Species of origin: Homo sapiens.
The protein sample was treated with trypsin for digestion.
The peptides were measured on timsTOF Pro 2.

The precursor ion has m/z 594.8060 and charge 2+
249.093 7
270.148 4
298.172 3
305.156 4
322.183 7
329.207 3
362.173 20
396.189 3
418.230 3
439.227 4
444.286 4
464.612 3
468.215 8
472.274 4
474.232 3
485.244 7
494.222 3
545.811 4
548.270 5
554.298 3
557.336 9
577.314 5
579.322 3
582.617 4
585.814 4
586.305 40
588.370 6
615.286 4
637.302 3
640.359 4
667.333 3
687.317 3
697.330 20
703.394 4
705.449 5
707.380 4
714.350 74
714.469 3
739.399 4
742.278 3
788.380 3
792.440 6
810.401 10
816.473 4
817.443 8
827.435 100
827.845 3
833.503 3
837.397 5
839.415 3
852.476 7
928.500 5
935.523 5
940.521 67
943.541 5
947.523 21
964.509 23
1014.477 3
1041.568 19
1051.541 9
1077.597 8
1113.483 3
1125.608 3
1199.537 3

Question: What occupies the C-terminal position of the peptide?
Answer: R, that is, arginine.

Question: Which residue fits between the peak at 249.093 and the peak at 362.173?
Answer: Observed difference: 113.080. Matching residue: leucine or isoleucine (L/I). Residue mass: 113.084.

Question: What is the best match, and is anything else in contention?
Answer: M[Oxidation]TILQTYFR (prob. 0.99)

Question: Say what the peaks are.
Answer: {"249.093": "b(2)", "298.172": "b(3)-CH4SO", "305.156": "y(2)-NH3", "322.183": "y(2)", "362.173": "b(3)", "468.215": "y(3)-NH3", "485.244": "y(3)", "585.814": "precursor-H2O++", "586.305": "y(4)", "640.359": "b(6)-CH4SO", "697.330": "y(5)-NH3", "714.350": "y(5)", "810.401": "y(6)-NH3", "827.435": "y(6)", "940.521": "y(7)", "1014.477": "b(8)", "1041.568": "y(8)"}

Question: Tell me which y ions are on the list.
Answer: y2, y3, y4, y5, y6, y7 and y8.

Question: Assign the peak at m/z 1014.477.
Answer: The m/z 1014.477 peak is b(8), meaning the first 8 residues (MTILQTYF), charge 1+.